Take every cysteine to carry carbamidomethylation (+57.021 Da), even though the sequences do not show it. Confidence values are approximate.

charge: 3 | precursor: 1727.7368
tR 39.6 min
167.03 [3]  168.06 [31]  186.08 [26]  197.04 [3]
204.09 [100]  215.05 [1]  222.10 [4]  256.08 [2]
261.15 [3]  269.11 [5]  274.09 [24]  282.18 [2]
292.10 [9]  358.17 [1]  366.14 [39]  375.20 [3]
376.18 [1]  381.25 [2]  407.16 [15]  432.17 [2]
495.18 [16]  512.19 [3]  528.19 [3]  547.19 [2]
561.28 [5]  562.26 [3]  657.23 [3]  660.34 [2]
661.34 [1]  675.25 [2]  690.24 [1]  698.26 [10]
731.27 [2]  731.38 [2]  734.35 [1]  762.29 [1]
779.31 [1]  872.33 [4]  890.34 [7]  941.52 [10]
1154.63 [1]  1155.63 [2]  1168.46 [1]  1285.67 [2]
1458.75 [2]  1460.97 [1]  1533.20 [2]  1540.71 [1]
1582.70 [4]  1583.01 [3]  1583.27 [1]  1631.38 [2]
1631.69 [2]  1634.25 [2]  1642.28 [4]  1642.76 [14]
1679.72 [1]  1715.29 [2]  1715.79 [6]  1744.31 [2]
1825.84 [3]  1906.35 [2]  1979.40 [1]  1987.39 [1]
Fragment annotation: 261.15: y3, 375.20: y4, 561.28: y5, 660.34: y6, 731.38: y7, 941.52: y9, 1154.63: y11, 1285.67: y12, 269.11: b2, 432.17: b3, 547.19: b4, 675.25: b5, 762.29: b6, 890.34: b7, 358.17: y4-NH3, 872.33: b7-H2O, 168.06: HexNAc-2H2O oxonium, 186.08: HexNAc-H2O oxonium, 204.09: HexNAc oxonium, 274.09: NeuAc-H2O oxonium, 292.10: NeuAc oxonium, 366.14: HexHexNAc oxonium, 512.19: HexHexNAcFuc oxonium, 528.19: Hex2HexNAc oxonium, 657.23: HexHexNAcNeuAc oxonium, 1540.71: Y0^2, 1715.29: Y1+Fuc^2, 282.18: int PIA, 381.25: int VPIA, 734.35: int PPYYNV, 1155.63: y11 M+1, 1715.79: Y1+Fuc^2 M+1
Putative peptide: MHYDQSQPPYYN(HexNAc5Hex4Fuc1NeuAc1)VTAMNVPIAVWNGGK
ID confidence: fairly high, 90%
Mods: an N-glycan of composition HexNAc5Hex4Fuc1NeuAc1 on N12 | Chemical formula: C220H334N42O97S2 | Calculated mass: 5180.1935 Da | Precursor error: -1.0 ppm | Cleavages seen: 14 of 26 | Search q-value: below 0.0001

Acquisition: The peptides result from digestion with trypsin. Fragmentation was carried out by HCD.